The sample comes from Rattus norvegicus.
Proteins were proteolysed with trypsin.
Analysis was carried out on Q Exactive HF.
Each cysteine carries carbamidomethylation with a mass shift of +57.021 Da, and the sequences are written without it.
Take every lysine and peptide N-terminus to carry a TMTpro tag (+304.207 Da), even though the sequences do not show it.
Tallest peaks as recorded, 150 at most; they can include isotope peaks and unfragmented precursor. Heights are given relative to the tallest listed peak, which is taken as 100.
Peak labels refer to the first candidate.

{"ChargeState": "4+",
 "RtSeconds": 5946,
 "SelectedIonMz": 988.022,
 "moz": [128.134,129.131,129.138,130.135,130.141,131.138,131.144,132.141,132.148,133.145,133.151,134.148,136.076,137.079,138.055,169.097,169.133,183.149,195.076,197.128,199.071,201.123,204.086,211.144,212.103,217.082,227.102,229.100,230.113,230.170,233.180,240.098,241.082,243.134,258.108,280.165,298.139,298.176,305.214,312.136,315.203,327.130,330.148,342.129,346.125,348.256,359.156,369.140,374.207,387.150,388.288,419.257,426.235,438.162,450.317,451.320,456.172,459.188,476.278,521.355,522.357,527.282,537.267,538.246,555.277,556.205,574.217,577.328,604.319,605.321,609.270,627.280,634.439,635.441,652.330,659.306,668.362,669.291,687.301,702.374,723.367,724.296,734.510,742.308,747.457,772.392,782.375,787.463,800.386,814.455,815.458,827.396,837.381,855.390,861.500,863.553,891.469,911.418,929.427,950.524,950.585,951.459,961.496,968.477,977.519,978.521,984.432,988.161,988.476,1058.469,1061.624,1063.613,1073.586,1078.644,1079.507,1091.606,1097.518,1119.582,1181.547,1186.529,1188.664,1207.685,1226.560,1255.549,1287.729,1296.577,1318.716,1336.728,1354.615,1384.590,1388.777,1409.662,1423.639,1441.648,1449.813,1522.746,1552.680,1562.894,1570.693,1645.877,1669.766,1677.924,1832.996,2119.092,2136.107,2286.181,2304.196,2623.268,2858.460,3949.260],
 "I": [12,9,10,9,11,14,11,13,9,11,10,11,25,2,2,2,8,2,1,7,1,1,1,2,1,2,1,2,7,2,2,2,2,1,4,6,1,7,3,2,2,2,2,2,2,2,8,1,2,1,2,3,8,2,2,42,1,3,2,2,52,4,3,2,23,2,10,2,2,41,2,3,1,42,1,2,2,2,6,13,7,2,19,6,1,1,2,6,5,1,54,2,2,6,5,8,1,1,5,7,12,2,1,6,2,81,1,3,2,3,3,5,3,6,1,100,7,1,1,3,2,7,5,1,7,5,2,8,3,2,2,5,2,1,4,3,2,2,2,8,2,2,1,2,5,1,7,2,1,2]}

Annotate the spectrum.
451.320 is y1, 522.357 is y2, 635.441 is y3, 734.510 is y4, 863.553 is y5, 950.585 is y6, 1078.644 is y7, 1207.685 is y8, 1336.728 is y9, 1449.813 is y10, 1562.894 is y11, 1677.924 is y12, 2136.107 is y16, 2304.196 is y18, 2858.460 is y23, 419.257 is b1, 476.278 is b2, 605.321 is b3, 702.374 is b4, 815.458 is b5, 978.521 is b6, 1091.606 is b7, 1188.664 is b8, 1287.729 is b9, 1388.777 is b10, 1645.877 is b12, 1061.624 is y7-NH3, 1318.716 is y9-H2O, 2119.092 is y16-NH3, 2286.181 is y18-H2O, 961.496 is b6-NH3, 1073.586 is b7-H2O, 577.328 is a3, 787.463 is a5, 950.524 is a6, 1063.613 is a7, 169.097 is internal PA, 169.133 is internal PV-CO, 183.149 is internal PL-CO, 197.128 is internal PV, 199.071 is internal SE-H2O, 201.123 is internal VT, 211.144 is internal PL, 212.103 is internal TQ-H2O, 217.082 is internal SE, 227.102 is internal EP, 229.100 is internal PM, 230.113 is internal TQ, 240.098 is internal QE-H2O, 243.134 is internal LE, 258.108 is internal QE, 280.165 is internal PVT-H2O, 298.139 is internal EPA, 298.176 is internal PVT, 312.136 is internal PMT-H2O, 330.148 is internal PMT, 346.125 is internal TED, 359.156 is internal TQE, 369.140 is internal EEQ-H2O, 374.207 is internal PLY, 387.150 is internal EEQ, 426.235 is internal PVTQ, 459.188 is internal PMTE, 555.277 is internal PVTQE, 574.217 is internal PMTED, 627.280 is internal PAPMTE, 652.330 is internal PVTQEP, 687.301 is internal PMTEDL, 136.076 is imm(Y), 305.214 is whole tag, 128.134 is reporter ion, 129.131 is reporter ion, 129.138 is reporter ion, 130.135 is reporter ion, 130.141 is reporter ion, 131.138 is reporter ion, 131.144 is reporter ion, 132.141 is reporter ion, 132.148 is reporter ion, 133.145 is reporter ion, 133.151 is reporter ion, 134.148 is reporter ion, 137.079 is imm(Y) isotope

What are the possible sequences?
* NGEPLYIPVTQEPAPMTEDLLEEQSEVLAK - 99%

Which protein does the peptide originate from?
Rab3 GTPase-activating protein catalytic subunit (Fragments) (Rab3gap1, P69735), residues 425 to 454; it is shared, with other genes numbering 1.